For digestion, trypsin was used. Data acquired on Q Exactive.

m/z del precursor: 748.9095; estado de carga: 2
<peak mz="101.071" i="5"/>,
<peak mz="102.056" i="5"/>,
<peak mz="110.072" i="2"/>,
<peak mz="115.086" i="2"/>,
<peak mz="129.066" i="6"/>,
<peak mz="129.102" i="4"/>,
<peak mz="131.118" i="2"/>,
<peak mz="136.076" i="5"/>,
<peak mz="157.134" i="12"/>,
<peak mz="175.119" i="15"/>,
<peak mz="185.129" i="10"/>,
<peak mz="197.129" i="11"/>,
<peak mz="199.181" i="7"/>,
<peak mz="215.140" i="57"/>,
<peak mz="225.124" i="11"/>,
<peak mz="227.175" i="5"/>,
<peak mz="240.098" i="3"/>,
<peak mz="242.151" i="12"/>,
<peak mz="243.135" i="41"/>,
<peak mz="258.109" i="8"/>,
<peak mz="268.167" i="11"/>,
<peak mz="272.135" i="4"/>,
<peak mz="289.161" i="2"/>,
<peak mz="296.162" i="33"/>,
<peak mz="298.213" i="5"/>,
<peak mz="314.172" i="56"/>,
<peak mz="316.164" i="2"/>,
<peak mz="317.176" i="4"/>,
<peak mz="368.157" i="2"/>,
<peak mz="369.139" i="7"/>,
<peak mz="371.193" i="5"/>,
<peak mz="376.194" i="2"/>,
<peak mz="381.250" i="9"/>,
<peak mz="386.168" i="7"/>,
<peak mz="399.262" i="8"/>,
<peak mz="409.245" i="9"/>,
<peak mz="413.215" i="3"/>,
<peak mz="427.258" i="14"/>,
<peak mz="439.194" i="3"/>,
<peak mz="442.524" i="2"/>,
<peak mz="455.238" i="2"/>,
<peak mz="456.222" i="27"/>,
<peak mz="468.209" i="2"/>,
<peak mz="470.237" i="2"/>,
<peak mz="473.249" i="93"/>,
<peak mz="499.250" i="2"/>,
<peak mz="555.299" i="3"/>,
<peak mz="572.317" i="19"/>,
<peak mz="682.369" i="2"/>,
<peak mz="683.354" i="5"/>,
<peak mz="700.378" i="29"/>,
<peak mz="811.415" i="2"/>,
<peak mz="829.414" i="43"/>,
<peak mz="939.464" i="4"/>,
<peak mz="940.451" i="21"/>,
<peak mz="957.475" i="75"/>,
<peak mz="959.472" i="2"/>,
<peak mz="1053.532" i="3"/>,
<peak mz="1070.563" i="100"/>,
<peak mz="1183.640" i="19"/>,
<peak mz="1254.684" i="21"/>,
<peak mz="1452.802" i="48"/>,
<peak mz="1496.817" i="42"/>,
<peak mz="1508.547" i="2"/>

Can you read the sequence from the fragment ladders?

The 2+ precursor at m/z 748.9095 corresponds to a neutral mass of 1495.804 Da.

Reading the y ions from the C-terminus, with water plus a proton (19.018) as the start:
y1 175.119: +156.101 = R
y2 289.161: +114.042 = N
y3 376.194: +87.033 = S
y4 473.249: +97.055 = P
y5 572.317: +99.068 = V
y6 700.378: +128.061 = Q
y7 829.414: +129.036 = E
y8 957.475: +128.061 = Q
y9 1070.563: +113.088 = L/I
y10 1183.640: +113.077 = L/I
y11 1254.684: +71.044 = A
MH+ minus the last y ion: 242.13 = a gap that may be E + L/I, or K + N (this step gives no order)

Here is the b series, read from the N-terminus and starting from a proton (1.007):
b2 243.135: +242.128 = a gap that may be E + L/I, or K + N (this step gives no order)
b3 314.172: +71.037 = A
b4 427.258: +113.086 = L/I

Partial sequence: (242.128 Da)ALLQEQVPSNR. Leu and Ile weigh the same, so both are written L.

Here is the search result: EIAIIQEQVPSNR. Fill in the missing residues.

- EI: calculated 242.127, observed 242.128
Whole peptide: calculated 1495.799 Da, measured 1495.804.

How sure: 99%
Explained peaks:
  101.071 imm Q
  102.056 a1
  157.134 int(IA-CO)
  175.119 y1
  185.129 int(IA)
  197.129 int(VP)
  199.181 int(II-CO)
  215.140 a2
  225.124 b2-H2O
  227.175 int(II)
  240.098 int(QE-H2O)
  242.151 int(IQ)
  243.135 b2
  258.109 int(QE)
  272.135 y2-NH3
  289.161 y2
  296.162 b3-H2O
  298.213 int(IAI)
  314.172 b3
  368.157 int(QEQ-H2O)
  371.193 int(IQE)
  376.194 y3
  386.168 int(QEQ)
  399.262 a4
  409.245 b4-H2O
  427.258 b4
  455.238 y4-H2O
  456.222 y4-NH3
  470.237 y8-H2O 2+
  473.249 y4
  499.250 int(IQEQ)
  572.317 y5
  682.369 y6-H2O
  683.354 y6-NH3
  700.378 y6
  811.415 y7-H2O
  829.414 y7
  939.464 y8-H2O
  940.451 y8-NH3
  957.475 y8
  1053.532 y9-NH3
  1070.563 y9
  1183.640 y10
  1254.684 y11
  1496.817 parent